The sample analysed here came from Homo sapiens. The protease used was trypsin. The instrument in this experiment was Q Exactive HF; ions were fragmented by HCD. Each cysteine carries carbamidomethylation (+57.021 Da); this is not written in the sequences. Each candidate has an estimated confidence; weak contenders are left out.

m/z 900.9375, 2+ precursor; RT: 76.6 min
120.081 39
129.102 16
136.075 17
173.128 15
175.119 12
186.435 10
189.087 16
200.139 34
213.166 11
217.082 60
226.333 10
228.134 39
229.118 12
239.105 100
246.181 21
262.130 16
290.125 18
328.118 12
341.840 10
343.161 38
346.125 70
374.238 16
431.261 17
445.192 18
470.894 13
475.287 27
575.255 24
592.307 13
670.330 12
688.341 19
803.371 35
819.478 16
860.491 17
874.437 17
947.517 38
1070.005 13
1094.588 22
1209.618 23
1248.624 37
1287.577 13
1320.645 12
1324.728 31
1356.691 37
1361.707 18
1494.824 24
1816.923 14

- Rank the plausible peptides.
  SEEVFDFSSGQITQVK
Assignment confidence: 99%

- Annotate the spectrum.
    120.081 Imm-F
  129.102 y1-H2O
  189.087 a2
  217.082 b2
  246.181 y2
  328.118 b3-H2O
  346.125 b3
  374.238 y3
  445.192 b4
  475.287 y4
  670.330 y12-NH3++
  860.491 y8
  947.517 y9
  1094.588 y10
  1209.618 y11
  1356.691 y12

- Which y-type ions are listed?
  y2, y3, y4, y8, y9, y10, y11 and y12.

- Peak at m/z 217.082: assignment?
  The peak at m/z 217.082 is assigned to b2, which represents the first 2 residues (SE), charge 1+.

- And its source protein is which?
  Exportin-1 (XPO1, O14980), residues 175 to 190.

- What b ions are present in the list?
  b2, b3 and b4.